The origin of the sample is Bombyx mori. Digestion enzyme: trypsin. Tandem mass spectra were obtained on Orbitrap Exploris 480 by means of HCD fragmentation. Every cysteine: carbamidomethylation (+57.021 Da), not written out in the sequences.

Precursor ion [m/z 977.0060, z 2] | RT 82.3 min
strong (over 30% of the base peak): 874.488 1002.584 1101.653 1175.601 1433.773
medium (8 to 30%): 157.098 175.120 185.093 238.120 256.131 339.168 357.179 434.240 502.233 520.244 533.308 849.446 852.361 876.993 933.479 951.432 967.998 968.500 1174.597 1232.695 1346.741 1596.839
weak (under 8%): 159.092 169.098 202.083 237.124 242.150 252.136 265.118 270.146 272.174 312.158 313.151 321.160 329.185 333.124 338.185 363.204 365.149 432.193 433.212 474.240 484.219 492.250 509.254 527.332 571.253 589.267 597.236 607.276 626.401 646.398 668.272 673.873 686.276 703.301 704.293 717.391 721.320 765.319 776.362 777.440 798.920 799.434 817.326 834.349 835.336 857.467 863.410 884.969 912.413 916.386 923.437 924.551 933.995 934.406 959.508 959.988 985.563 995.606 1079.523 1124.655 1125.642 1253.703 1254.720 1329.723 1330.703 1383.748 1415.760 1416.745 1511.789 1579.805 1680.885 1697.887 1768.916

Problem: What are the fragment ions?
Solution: a2 = 157.098 | internal-PA = 169.098 | y1 = 175.120 | b2 = 185.093 | internal-SN = 202.083 | internal-TY-28 = 237.124 | b3-18 = 238.120 | internal-PAT-18 = 252.136 | b3 = 256.131 | internal-TY = 265.118 | internal-PAT = 270.146 | a4 = 329.185 | internal-SNM = 333.124 | b4-18 = 339.168 | b4 = 357.179 | y3 = 363.204 | internal-YSN = 365.149 | internal-SNMV = 432.193 | internal-PATY = 433.212 | y4 = 434.240 | a5 = 492.250 | b5-18 = 502.233 | b5 = 520.244 | y5 = 533.308 | b6-18 = 589.267 | b6 = 607.276 | y6 = 646.398 | y12(2+) = 673.873 | b7-17 = 704.293 | y13(2+) = 717.391 | b7 = 721.320 | y7 = 777.440 | y14(2+) = 798.920 | b8-18 = 834.349 | b8-17 = 835.336 | y15(2+) = 849.446 | b8 = 852.361 | y8-17 = 857.467 | y8 = 874.488 | y16(2+) = 884.969 | a9 = 923.437 | b9-17 = 934.406 | b9 = 951.432 | precursor-18(2+) = 967.998 | precursor-17(2+) = 968.500 | y9-17 = 985.563 | y9 = 1002.584 | b10 = 1079.523 | y10 = 1101.653 | y11 = 1232.695 | y12-17 = 1329.723 | y12 = 1346.741 | y13-18 = 1415.760 | y13-17 = 1416.745 | y13 = 1433.773 | y14-17 = 1579.805 | y14 = 1596.839 | y15 = 1697.887 | y16 = 1768.916

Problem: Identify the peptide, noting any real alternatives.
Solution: SPATYSNMVKPMIVASTR
Est. probability: 0.99

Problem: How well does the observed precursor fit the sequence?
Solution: Using the theoretical m/z of 977.0003, one obtains an error of +5.9 ppm.

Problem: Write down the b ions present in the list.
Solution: b2, b3, b4, b5, b6, b7, b8, b9 and b10.

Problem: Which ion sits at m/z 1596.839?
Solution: Ion y14 is the peak at m/z 1596.839: the last 14 residues (YSNMVKPMIVASTR), charge 1+.